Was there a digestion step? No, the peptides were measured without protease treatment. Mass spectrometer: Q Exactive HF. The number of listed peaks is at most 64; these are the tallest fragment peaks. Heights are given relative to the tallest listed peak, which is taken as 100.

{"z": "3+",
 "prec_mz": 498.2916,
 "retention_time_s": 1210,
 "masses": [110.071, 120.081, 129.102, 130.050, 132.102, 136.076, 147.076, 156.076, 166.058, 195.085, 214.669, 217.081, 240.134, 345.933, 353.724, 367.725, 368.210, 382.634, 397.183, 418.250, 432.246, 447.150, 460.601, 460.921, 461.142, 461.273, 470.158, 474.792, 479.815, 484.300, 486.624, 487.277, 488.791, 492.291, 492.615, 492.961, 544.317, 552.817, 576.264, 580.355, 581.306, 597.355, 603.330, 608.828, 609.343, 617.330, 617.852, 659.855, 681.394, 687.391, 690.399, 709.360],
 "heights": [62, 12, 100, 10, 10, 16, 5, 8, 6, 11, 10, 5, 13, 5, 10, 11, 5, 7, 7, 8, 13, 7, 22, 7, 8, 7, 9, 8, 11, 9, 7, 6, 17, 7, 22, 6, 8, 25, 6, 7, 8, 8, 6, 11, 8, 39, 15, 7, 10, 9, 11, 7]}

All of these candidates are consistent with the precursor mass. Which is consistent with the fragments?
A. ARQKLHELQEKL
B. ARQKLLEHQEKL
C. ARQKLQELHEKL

Answer: A

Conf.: 99%
Explained peaks: imm(H) 110.071, y1 132.102, b6++ 367.725, b7++ 432.246, b4 484.300, b8++ 488.791, parent-H2O+++ 492.291, parent-NH3+++ 492.615, b9++ 552.817, b5-NH3 580.355, b10-NH3++ 608.828, b10++ 617.330, b11++ 681.394